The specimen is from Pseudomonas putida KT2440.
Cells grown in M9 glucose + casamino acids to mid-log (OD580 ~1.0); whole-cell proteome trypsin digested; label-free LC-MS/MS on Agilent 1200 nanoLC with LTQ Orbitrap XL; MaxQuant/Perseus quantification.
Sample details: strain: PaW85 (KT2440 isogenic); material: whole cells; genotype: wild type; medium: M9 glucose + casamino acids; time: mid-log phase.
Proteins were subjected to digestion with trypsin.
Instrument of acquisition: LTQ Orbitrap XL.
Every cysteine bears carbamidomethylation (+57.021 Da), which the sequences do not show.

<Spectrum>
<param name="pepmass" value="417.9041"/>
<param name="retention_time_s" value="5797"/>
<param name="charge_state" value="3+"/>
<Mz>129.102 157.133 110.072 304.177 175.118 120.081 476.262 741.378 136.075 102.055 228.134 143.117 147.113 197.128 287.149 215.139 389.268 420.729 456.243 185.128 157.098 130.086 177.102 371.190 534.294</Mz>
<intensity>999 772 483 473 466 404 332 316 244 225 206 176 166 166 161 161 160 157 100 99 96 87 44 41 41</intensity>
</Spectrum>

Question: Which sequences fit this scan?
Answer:
#1 ALGVAVGAHPGFR - 99%

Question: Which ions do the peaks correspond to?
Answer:
y1 175.118
y4 476.262
y7 741.378
y7 2+ 371.190
y8 2+ 420.729
y9 2+ 456.243
y11 2+ 534.294
b2 185.128
y2-H2O 304.177
a2 157.133
int. GV-CO 129.102
int. GV 157.098
int. GVA 228.134
immonium H 110.072
immonium F 120.081

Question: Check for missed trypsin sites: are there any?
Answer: There are none.

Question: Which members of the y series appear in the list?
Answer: y1, y4, y7, y8, y9 and y11.

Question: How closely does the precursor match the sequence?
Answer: The m/z should be 417.9034 in theory, so the error is +1.7 ppm.

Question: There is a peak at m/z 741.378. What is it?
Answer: What appears at m/z 741.378 is y7, namely the last 7 residues (GAHPGFR), charge 1+.